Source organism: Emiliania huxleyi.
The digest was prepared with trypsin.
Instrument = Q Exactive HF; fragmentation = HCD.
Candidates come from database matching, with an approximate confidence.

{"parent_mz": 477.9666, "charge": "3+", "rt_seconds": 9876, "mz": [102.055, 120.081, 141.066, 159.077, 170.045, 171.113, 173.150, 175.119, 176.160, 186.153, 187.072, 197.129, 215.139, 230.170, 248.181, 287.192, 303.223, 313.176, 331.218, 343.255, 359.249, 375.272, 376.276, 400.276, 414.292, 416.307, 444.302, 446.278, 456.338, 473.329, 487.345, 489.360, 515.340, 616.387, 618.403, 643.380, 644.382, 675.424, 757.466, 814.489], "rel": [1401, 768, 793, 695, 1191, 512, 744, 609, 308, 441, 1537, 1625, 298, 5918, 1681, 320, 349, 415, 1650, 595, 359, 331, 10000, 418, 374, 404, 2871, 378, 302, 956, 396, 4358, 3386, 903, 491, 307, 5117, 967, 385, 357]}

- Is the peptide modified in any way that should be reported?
  Yes, it carries a TMT 6/10/11-plex tag on the N-terminus and a TMT 6/10/11-plex tag on K9.

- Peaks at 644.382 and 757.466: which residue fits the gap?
  They sit 113.084 apart, and that matches leucine or isoleucine (L/I) (residue mass 113.084).

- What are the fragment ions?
  * 376.28 = y1
* 230.17 = cleaved tag
* 644.38 = b4
* 489.36 = y2
* 515.34 = b3
* 444.30 = b2
* 331.22 = b1
* 187.07 = internal-GE
* 102.06 = immonium E
* 675.42 = y4
* 616.39 = a4
* 159.08 = internal-GE-CO
* 171.11 = internal-LG
* 618.40 = y3
* 416.31 = a2
* 487.35 = a3
* 757.47 = b5
* 359.25 = y1-NH3
* 814.49 = b6
* 303.22 = a1

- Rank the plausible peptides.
  [TMT6plex]-TLAELGELK[TMT6plex] 0.99

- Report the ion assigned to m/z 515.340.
  m/z 515.340, ion b3, the first 3 residues (TLA), charge 1+.

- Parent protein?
  NAD-dependent epimerase/dehydratase domain-containing protein (EMIHUDRAFT_108568, R1DY53), residues 286 to 294.

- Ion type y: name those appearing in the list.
  y1, y2, y3 and y4.

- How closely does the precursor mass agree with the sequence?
  The error is +2.1 ppm, given a calculated m/z of 477.9656.